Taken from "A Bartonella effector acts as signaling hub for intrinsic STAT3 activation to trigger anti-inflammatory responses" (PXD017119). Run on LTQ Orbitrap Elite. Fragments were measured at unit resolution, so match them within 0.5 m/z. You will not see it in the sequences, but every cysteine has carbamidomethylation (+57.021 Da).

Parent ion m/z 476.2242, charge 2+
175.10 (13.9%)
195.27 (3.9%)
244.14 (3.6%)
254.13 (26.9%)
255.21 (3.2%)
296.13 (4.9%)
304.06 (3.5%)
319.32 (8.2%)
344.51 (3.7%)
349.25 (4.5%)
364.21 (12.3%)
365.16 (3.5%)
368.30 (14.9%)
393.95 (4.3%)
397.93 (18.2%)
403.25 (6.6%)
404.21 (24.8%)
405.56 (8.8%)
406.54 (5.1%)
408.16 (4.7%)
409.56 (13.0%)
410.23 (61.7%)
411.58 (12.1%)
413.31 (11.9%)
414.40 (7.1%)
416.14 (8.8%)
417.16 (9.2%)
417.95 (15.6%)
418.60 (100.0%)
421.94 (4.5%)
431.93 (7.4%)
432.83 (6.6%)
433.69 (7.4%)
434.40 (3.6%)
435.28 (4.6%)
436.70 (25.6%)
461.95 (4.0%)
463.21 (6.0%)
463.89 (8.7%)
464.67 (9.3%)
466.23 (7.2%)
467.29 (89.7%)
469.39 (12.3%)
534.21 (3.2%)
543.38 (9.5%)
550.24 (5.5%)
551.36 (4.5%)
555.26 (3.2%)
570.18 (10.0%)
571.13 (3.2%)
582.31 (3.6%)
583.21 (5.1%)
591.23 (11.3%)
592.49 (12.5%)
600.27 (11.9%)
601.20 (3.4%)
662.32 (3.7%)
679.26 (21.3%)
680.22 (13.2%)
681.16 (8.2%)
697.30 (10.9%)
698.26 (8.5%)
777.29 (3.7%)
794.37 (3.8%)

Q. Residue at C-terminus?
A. Arginine, R.

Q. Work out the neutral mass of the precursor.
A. 950.434 Da, obtained as 2 × (m/z − 1.00728).

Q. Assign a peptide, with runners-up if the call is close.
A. RPQS(+79.97)VER
Confidence in the match: 99%

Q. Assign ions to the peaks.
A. 175.10 y1; 304.06 y2; 403.25 y3; 570.18 y4; 254.13 b2; 600.27 y5-H3PO4; 697.30 y6-H3PO4; 364.21 b3-H2O; 550.24 b5-H3PO4; 679.26 b6-H3PO4; 467.29 prec-H2O²⁺; 571.13 y4 M+1; 601.20 y5-H3PO4 M+1

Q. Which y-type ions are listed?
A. y1, y2, y3 and y4.

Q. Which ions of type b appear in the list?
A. b2.

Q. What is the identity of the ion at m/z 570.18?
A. At m/z 570.18 the ion is y4, which denotes the last 4 residues (SVER), charge 1+.